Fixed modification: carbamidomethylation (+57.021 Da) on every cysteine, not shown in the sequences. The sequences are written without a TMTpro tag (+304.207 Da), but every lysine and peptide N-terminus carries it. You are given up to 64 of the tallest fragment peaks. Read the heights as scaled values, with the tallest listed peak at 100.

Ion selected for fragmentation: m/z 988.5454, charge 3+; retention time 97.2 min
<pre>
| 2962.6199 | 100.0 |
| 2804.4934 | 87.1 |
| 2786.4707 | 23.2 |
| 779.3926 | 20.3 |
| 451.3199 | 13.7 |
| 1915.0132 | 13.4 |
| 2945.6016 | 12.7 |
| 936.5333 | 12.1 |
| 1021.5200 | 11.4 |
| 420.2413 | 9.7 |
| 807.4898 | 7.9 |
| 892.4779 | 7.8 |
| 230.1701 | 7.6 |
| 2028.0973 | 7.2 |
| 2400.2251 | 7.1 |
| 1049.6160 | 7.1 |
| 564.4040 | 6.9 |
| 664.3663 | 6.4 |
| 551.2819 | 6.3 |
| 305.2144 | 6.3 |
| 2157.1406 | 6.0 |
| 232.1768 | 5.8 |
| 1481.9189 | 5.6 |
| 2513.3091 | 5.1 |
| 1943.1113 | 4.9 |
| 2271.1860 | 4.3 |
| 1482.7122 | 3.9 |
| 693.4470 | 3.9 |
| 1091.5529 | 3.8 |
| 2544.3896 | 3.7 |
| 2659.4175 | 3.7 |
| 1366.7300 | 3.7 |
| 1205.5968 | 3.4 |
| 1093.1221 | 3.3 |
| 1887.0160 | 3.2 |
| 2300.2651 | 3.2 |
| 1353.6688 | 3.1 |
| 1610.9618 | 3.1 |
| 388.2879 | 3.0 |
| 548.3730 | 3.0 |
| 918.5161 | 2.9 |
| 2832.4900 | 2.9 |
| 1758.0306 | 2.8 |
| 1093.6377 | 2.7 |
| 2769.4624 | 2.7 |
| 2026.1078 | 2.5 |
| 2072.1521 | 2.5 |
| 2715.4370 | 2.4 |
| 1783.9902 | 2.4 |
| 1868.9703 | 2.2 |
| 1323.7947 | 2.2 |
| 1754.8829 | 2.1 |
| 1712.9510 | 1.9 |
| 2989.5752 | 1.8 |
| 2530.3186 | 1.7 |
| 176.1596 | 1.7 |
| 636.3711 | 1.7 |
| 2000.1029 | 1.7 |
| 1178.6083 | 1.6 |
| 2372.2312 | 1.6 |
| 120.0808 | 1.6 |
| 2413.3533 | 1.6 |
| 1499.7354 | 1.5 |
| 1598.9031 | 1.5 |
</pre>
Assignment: DMIDLEANFEKIENELK [near certain, 99%]
Modifications: only the fixed ones; Chemical formula: C113[13C]21H218N24[15N]6O41S; Monoisotopic mass: 2962.6143 Da; Precursor mass error: +0.0 ppm; Backbone bonds with an ion: 15 of 16; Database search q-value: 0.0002; Protein match: V-type proton ATPase 116 kDa subunit a 1 (Atp6v0a1, P25286); Protein positions: 93-109; Precursor neutral mass: 2962.614 Da; Stretches of unproven order: A7-N8
Ion assignments:
- imm(F), 120.0808
- whole tag, 305.2144
- b(1), 420.2413
- y(1), 451.3199
- b(2), 551.2819
- y(2), 564.4040
- a(3), 636.3711
- b(3), 664.3663
- y(3), 693.4470
- b(4), 779.3926
- y(4), 807.4898
- b(5), 892.4779
- y(5)-H2O, 918.5161
- y(5), 936.5333
- b(6), 1021.5200
- y(6), 1049.6160
- y(13)++, 1093.1221
- b(9), 1353.6688
- y(7), 1481.9189
- b(10), 1482.7122
- y(8), 1610.9618
- y(9), 1758.0306
- a(11), 1887.0160
- b(11), 1915.0132
- y(11), 1943.1113
- a(12), 2000.1029
- b(12), 2028.0973
- y(12), 2072.1521
- b(13), 2157.1406
- b(14), 2271.1860
- y(14), 2300.2651
- a(15), 2372.2312
- b(15), 2400.2251
- y(15), 2413.3533
- b(16), 2513.3091
- y(16), 2544.3896

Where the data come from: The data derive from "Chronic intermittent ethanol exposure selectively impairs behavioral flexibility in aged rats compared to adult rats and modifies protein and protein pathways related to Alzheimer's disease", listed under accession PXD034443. The analysed material came from Rattus norvegicus. Sample conditions: material: hippocampus; time: aged (70 weeks old at start); tmt mix: ethanol gavage and water gavage rats; fraction: 22. The protease used was trypsin. The spectra were recorded on Q Exactive HF.